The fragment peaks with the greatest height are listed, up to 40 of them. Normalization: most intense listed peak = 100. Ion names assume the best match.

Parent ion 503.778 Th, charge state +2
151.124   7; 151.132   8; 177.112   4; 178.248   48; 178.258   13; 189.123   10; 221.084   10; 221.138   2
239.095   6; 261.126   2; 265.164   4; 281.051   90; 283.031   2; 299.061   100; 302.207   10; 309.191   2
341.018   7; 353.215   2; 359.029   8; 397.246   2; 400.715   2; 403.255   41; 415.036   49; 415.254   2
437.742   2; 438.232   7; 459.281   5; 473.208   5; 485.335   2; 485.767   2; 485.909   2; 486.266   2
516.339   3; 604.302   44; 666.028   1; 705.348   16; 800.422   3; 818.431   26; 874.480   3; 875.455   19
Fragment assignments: 604.30 [b5+], 403.26 [y4+], 818.43 [b7+], 875.46 [b8+], 705.35 [b6+], 302.21 [y3+], 189.12 [y2+], 473.21 [b4-H2O+], 516.34 [y5+], 800.42 [b7-H2O+], 261.13 [b2+]
Sequence: M(ox)LTEITLGL [near certain, 99%]
Modified residues: oxidation on M1
Molecular formula: C44H79N9O15S
Explained intensity: 31%
Backbone bonds with an ion: 6 of 8
Taxon: Homo sapiens
Residues whose order the peaks leave open: M1-L2, T3-E4

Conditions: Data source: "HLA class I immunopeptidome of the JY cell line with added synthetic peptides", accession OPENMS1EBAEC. organism=Homo sapiens. The sample: strain: JY cell line. Protease digestion: not performed. How were the ions fragmented? By CID.